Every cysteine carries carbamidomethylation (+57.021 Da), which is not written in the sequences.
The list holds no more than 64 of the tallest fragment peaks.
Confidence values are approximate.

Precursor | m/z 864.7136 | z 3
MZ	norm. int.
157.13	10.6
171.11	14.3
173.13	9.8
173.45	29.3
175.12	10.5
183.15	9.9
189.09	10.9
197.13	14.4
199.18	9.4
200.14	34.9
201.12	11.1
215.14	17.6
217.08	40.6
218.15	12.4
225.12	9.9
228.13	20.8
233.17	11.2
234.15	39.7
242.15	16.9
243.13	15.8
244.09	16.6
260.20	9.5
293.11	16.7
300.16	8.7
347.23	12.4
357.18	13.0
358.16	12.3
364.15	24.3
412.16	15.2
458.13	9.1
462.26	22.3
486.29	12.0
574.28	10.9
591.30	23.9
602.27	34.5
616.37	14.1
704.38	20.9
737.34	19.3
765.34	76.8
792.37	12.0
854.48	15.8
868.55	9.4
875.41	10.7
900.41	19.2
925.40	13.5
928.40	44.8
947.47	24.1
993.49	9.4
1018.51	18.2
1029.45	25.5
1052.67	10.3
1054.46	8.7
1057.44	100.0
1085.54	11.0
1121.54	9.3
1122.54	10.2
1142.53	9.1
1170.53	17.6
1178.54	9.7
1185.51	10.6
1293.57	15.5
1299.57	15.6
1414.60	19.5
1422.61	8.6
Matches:
  RMENAYYELEDCANEIEDISK [firm]
Modified residues: only the fixed ones
Molecular formula: C108H166N28O42S2
Error: +1.3 ppm
Taxon: Fusobacterium nucleatum
Observed mass: 2591.119 Da
Explained peaks: int IS-28 (173.13), int IS (201.12), int EL-28 (215.14), int EL-18 (225.12), y2 (234.15), int EL (243.13), int EN (244.09), int YE (293.11), y3 (347.23), int NEI (357.18), int LED (358.16), y4 (462.26), y5-17 (574.28), y5 (591.30), b5 (602.27), y6 (704.38), a6 (737.34), b6 (765.34), a7 (900.41), b7 (928.40), y8 (947.47), y9 (1018.51), a8 (1029.45), b8 (1057.44), a9 (1142.53), b9 (1170.53), y10 (1178.54), y11 (1293.57), b10 (1299.57), b11 (1414.60), y12 (1422.61)

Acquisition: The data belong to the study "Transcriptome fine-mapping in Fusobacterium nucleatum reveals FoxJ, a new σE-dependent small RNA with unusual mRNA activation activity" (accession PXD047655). The sample was sourced from Fusobacterium nucleatum subsp. nucleatum ATCC 23726. Sample conditions: strain: ATCC 23726; material: cells; genome: NZ_CP028109.1. Digestion: trypsin. Measured on Orbitrap Fusion (HCD).